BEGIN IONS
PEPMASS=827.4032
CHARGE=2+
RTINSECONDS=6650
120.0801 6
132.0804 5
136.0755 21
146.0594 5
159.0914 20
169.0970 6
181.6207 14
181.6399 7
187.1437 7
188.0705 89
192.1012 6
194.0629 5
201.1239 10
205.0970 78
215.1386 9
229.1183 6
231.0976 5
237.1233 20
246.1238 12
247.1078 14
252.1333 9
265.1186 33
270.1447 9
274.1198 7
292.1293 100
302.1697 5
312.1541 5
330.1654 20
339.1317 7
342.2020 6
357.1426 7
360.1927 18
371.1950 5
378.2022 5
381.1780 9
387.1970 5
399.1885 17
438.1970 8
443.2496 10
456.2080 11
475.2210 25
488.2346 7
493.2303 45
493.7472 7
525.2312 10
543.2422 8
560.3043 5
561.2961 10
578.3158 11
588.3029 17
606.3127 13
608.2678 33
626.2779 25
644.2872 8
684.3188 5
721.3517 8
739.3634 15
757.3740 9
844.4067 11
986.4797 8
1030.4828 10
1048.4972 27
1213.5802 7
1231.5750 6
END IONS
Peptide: YTIDLPATEGSTLSW
Posterior probability: 90%
Precursor mass error: -0.9 ppm | Bonds covered: 6 of 14 | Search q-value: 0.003
Labelled peaks:
205.0970  y1 +W
292.1293  y2 +S
1048.4972  y10
265.1186  b2 +YT
378.2022  b3 +I
493.2303  b4 +D
606.3127  b5 +L
274.1198  y2-H2O
1030.4828  y10-H2O
247.1078  b2-H2O
360.1927  b3-H2O
475.2210  b4-H2O
588.3029  b5-H2O
986.4797  b9-H2O
1231.5750  b12-H2O
237.1233  a2
578.3158  a5
169.0970  internal PA
187.1437  internal TI-CO
201.1239  internal LS
215.1386  internal TI
229.1183  internal ID
231.0976  internal TE
252.1333  internal PAT-H2O
270.1447  internal PAT
302.1697  internal STL
312.1541  internal TID-H2O
330.1654  internal TID
342.2020  internal IDL
399.1885  internal PATE
443.2496  internal TIDL
456.2080  internal PATEG
543.2422  internal PATEGS
136.0755  immonium Y
159.0914  immonium W

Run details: The biological source of the sample is Arabidopsis thaliana. For digestion, trypsin was used. Spectra were acquired by HCD fragmentation; the instrument was Orbitrap Fusion.